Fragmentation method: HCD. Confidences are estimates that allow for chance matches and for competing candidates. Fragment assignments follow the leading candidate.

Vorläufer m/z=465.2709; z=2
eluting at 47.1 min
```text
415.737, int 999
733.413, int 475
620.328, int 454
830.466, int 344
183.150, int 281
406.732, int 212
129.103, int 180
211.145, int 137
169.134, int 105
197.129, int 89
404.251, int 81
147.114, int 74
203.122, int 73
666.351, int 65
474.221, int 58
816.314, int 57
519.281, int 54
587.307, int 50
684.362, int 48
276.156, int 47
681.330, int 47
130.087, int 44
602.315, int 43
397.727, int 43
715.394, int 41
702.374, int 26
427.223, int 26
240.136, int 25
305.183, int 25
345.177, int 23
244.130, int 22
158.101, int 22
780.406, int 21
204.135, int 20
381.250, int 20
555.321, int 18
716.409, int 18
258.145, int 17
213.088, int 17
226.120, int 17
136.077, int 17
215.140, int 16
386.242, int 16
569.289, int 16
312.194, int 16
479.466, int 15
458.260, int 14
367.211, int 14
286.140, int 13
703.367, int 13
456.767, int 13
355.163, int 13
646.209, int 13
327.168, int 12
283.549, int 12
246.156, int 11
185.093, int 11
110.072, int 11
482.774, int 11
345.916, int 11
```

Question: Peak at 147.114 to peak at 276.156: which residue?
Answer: The residue matching the gap of 129.042 is glutamate (E), residue mass 129.043.

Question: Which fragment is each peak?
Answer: 129.103 is y1-H2O+ | 130.087 is y1-NH3+ | 147.114 is y1+ | 169.134 is a2+ | 183.150 is internal-PL-CO | 197.129 is b2+ | 211.145 is internal-PL | 215.140 is internal-LT | 244.130 is internal-DK | 258.145 is y2-H2O+ | 276.156 is y2+ | 312.194 is internal-PLT | 327.168 is internal-TDK-H2O | 345.177 is internal-TDK | 367.211 is y6++ | 386.242 is y3-H2O+ | 404.251 is y3+ | 406.732 is y7-H2O++ | 415.737 is y7++ | 427.223 is internal-PLTD | 458.260 is internal-LTDK | 474.221 is internal-TDKE | 519.281 is y4+ | 602.315 is y5-H2O+ | 620.328 is y5+ | 684.362 is internal-PLTDKE | 733.413 is y6+ | 830.466 is y7+

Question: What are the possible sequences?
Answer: VPLTDKEK, 99%

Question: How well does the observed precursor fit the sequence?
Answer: Theory gives m/z 465.2687; the error is then +4.6 ppm.

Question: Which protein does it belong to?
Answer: Protein-L-isoaspartate(D-aspartate) O-methyltransferase (PCMT1, P22061), residues 214 to 221.